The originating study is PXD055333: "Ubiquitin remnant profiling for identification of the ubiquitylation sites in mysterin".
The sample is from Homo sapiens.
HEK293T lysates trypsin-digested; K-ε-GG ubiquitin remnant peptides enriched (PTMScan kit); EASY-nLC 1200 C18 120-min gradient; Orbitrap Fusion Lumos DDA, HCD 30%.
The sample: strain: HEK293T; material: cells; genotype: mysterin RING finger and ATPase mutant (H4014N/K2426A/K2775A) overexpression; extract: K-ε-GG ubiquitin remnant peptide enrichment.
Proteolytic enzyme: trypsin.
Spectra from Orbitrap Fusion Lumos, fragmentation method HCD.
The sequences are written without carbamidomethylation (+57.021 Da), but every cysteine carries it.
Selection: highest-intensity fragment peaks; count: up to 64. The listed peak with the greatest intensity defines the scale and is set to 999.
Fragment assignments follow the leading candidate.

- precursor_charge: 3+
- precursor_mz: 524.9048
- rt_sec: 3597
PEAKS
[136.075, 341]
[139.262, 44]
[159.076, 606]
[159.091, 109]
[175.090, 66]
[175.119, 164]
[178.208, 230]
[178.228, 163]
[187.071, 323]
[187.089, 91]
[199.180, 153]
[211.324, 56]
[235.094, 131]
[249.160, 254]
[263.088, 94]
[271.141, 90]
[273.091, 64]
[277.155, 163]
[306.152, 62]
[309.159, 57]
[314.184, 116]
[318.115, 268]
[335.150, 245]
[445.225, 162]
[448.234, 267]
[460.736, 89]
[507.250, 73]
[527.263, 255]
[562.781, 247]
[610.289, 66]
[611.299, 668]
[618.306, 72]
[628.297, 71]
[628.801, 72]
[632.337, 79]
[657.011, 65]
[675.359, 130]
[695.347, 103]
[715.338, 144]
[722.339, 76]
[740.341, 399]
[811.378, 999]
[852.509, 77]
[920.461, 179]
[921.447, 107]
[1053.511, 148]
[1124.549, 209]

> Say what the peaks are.
| m/z | ion |
|---|---|
| 811.38 | y6 |
| 611.30 | y4 |
| 159.08 | a2 |
| 740.34 | y5 |
| 136.08 | immonium Y |
| 187.07 | b2 |
| 318.12 | b3 |
| 448.23 | y3 |
| 527.26 | y7²⁺ |
| 249.16 | int. YL-CO |
| 562.78 | y8²⁺ |
| 335.15 | y2 |
| 1124.55 | y8 |
| 175.12 | y1 |
| 277.16 | int. YL |
| 445.23 | int. MAK(+114.04) |
| 1053.51 | y7 |
| 235.09 | int. MM-CO |
| 314.18 | int. AK(+114.04) |
| 263.09 | int. MM |
| 722.34 | y5-H2O |
| 628.80 | y9²⁺+i |
| 628.30 | y9²⁺ |
| 306.15 | y4²⁺ |

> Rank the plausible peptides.
DAMMAK(+114.04)AEYLCR
Estimated probability: 99%